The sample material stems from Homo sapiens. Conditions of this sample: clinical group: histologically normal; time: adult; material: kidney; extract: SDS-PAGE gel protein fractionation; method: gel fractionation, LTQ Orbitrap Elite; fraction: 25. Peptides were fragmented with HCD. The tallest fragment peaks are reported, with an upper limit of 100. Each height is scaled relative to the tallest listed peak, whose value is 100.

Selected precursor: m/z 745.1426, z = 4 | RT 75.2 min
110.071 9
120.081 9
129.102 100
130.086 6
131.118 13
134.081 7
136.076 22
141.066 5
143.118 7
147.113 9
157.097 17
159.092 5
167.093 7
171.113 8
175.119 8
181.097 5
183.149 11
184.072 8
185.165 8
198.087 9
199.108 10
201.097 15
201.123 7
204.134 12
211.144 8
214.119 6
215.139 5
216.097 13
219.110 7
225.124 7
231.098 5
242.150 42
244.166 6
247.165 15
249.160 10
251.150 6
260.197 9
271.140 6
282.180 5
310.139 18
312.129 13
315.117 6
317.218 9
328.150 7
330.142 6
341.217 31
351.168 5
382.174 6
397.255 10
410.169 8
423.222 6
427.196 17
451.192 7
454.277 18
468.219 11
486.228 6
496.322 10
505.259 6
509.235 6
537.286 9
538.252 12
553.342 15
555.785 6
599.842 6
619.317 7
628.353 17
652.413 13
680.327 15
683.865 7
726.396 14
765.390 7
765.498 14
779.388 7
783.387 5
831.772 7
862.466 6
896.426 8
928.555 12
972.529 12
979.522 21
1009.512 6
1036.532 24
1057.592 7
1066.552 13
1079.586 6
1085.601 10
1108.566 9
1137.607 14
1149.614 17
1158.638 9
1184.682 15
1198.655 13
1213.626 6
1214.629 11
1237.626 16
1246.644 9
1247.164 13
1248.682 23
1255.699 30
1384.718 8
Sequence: GVGGSQPPDIDKTELVEPTEYLVVHLKG
ID confidence: 0.99
Modified residues: none; Chemical formula: C133H213N33O44; Source protein: Aminopeptidase N (ANPEP, P15144); Protein positions: 141-168; Protein's organism: Homo sapiens; Stretches of unproven order: G1-V2, S5-Q6, D9-E17, K27-G28
Interpreted peaks: a2 at 129.102 | y11 at 1255.699 | imm(Y) at 136.076 | int. PPD at 310.139 | y4 at 454.277 | b2 at 157.097 | y11++ at 628.353 | y20++ at 1149.614 | y5 at 553.342 | b8 at 680.327 | y7 at 765.498 | y6 at 652.413 | y2 at 204.134 | y8 at 928.555 | int. PPDID at 538.252 | b6-H2O at 468.219 | y10 at 1158.638 | y22++ at 1246.644 | y3 at 317.218 | imm(H) at 110.071 | y12-H2O++ at 683.865 | int. EPT at 328.150 | y9 at 1057.592 | b6 at 486.228 | b3 at 214.119 | b4 at 271.140 | int. GGSQ at 330.142 | int. PPDI at 423.222